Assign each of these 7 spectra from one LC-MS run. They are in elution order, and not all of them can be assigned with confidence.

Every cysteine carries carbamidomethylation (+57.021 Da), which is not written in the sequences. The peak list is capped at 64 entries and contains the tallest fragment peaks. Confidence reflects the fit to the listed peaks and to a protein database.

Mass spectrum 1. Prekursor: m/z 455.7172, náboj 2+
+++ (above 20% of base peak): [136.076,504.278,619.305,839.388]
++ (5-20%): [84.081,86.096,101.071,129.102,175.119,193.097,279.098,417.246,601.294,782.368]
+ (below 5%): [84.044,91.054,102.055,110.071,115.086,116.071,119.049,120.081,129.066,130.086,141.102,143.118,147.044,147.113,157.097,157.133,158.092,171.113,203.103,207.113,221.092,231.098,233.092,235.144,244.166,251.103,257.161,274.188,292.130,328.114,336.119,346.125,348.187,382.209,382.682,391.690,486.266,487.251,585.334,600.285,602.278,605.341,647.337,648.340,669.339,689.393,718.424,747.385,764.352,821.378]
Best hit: not identified

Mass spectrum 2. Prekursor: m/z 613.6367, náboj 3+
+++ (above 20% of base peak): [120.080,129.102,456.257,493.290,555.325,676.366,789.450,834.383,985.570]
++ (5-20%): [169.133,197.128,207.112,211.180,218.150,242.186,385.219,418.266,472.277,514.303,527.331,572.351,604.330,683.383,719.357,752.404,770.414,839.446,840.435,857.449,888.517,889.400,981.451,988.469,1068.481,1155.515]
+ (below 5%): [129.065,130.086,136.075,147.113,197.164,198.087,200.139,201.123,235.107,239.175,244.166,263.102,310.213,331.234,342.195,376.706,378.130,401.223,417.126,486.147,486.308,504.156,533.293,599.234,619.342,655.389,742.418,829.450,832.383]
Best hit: no reliable match
Part of the spectrum fits: RLNAVQSSFDDADSIAK, 3+, precursor 612.98. Ions: y1 147.113, y2 218.150, y3 331.234, y4 418.266, y5 533.293, y6 604.330, y7 719.357, y8 834.383, y9 981.451, y10 1068.481, y11 1155.515

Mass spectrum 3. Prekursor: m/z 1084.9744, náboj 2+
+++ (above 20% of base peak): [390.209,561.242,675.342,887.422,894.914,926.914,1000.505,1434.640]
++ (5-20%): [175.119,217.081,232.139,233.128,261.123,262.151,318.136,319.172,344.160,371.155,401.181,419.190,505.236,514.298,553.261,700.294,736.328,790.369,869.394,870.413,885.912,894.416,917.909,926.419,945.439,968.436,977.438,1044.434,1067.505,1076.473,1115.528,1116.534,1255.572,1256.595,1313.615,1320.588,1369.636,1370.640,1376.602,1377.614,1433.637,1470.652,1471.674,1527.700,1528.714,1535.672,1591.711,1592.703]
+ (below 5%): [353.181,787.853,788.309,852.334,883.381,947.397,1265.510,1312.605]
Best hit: none found

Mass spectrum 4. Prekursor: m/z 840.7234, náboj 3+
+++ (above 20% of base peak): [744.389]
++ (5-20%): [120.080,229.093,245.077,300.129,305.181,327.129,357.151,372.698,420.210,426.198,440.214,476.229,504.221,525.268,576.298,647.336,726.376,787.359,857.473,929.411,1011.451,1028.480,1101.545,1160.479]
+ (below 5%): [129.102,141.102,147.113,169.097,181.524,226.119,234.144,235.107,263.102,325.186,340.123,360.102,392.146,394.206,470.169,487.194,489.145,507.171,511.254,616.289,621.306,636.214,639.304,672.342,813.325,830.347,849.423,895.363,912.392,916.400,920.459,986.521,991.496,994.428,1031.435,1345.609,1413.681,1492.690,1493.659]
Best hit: no reliable match

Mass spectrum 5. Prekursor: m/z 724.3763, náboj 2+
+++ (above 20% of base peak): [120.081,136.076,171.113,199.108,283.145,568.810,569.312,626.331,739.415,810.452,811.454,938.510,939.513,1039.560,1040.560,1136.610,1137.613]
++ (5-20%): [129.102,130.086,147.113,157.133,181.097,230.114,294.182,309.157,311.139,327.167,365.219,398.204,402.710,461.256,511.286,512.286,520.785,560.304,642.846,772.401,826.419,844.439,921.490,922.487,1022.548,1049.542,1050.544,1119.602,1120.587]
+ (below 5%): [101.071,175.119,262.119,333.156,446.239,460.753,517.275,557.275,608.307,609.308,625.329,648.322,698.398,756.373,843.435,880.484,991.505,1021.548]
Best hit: no peptide assigned

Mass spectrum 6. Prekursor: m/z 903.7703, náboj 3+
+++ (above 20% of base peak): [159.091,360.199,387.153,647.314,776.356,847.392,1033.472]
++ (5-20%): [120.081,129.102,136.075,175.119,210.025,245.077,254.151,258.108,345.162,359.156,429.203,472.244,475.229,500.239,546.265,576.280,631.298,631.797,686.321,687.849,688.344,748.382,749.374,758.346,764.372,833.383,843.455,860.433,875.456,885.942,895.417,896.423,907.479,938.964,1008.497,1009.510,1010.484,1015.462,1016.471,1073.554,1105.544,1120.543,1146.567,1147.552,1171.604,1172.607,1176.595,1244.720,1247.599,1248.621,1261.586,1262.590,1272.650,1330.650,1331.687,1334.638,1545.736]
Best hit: no peptide assigned
Part of the spectrum fits: AADEIWFGKDQLSTIWAETADNAR, 3+, precursor 903.44. Ions: y1 175.119, b3 258.108, y3 360.199, b4 387.153, y4 475.229, b5 500.239, y5 546.265, y6 647.314, y7 776.356, b7 833.383, y8 847.392, y9 1033.472, y11 1247.599, b11 1261.586, y12 1334.638

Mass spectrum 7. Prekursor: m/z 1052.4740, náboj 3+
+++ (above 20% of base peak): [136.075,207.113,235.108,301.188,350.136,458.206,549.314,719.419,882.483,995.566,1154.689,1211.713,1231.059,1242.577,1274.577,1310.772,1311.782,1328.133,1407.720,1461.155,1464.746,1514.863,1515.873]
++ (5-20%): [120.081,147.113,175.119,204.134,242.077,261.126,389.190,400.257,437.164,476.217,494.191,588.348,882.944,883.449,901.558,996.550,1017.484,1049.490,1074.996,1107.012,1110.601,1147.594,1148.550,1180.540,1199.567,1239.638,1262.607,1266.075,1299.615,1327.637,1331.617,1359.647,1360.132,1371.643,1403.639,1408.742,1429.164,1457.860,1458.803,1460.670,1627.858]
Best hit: unknown
Part of the spectrum fits: YADSGLSTFDM[+15.9949]ADHYGPAEDLYGIFINR, 3+, precursor 1052.14. Ions: y1 175.119, b2 235.108, b3 350.136, b4 437.164, b5 494.191, y4 549.314, y6 719.419, y7 882.483, y8 995.566, y9 1110.601, y10 1239.638, y12 1407.720, y13 1464.746

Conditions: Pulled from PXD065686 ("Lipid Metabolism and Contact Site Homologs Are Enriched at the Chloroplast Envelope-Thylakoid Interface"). Source organism: Lathyrus oleraceus. Sample conditions: material: chloroplast membrane fraction; extract: sucrose gradient membrane fraction, in-gel tryptic digest. Enzyme: trypsin. Instrument = Orbitrap Eclipse.